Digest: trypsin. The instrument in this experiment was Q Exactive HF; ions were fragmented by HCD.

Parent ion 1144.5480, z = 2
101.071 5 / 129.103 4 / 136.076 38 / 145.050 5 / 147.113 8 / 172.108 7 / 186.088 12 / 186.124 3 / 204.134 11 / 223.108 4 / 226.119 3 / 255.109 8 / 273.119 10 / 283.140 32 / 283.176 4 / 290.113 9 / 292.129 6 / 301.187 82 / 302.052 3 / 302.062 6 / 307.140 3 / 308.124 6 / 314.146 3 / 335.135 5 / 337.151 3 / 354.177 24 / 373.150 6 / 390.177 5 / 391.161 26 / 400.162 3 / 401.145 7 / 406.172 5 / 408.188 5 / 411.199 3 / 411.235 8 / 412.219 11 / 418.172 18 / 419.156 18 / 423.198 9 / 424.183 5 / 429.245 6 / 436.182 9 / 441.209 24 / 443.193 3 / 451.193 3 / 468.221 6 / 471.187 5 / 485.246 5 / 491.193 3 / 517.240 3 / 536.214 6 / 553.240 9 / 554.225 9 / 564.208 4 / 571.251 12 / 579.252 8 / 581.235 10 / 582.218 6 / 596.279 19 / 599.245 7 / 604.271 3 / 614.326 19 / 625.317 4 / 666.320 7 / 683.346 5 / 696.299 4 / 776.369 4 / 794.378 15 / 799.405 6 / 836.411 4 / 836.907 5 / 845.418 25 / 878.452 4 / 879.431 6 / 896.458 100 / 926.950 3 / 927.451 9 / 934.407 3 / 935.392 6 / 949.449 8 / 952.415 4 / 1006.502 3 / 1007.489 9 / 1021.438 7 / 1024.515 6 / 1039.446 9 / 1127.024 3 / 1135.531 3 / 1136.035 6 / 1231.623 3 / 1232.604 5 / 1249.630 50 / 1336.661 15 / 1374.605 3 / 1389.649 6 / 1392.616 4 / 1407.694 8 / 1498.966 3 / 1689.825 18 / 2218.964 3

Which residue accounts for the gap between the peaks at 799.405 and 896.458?
The gap is 97.053, which matches proline (P), residue mass 97.053.

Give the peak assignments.
101.071  a1
129.103  y1-H2O
136.076  immonium Y
147.113  y1
186.088  b2
186.124  y2-H2O
204.134  y2
226.119  internal-PQ
255.109  b3-H2O
273.119  b3
283.140  internal-PGQ
283.176  y3-H2O
290.113  internal-GSY-H2O
301.187  y3
308.124  internal-GSY
314.146  internal-QGQ
354.177  internal-PQQ
408.188  a4
411.199  internal-QQPG
411.235  y4-H2O
412.219  y4-NH3
418.172  b4-H2O
419.156  b4-NH3
429.245  y4
436.182  b4
441.209  internal-SPQQ
468.221  internal-PGQGQ
471.187  internal-GSYY
571.251  a5
581.235  b5-H2O
582.218  b5-NH3
596.279  internal-PGQGQQ
599.245  b5
614.326  y6
625.317  y12^2
696.299  b6
799.405  y8
836.411  y17-H2O^2
836.907  y17-NH3^2
845.418  y17^2
879.431  y9-NH3
896.458  y9
926.950  y18^2
934.407  b9-H2O
935.392  b9-NH3
952.415  b9
1007.489  y10-NH3
1021.438  b10-H2O
1024.515  y10
1039.446  b10
1135.531  precursor-H2O^2
1136.035  precursor-NH3^2
1232.604  y12-NH3
1249.630  y12
1336.661  y13
1374.605  b13-H2O
1392.616  b13
1407.694  y14
1689.825  y17

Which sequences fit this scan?
QGSYYPGQASPQQPGQGQQPGK
Probability correct: 0.99
Other possibilities: nothing close

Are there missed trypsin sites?
None present.

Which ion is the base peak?
m/z 896.458 corresponds to y9, i.e. the last 9 residues (PGQGQQPGK), charge 1+.

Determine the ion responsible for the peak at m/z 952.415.
Identity of m/z 952.415: b9 - the first 9 residues (QGSYYPGQA), charge 1+.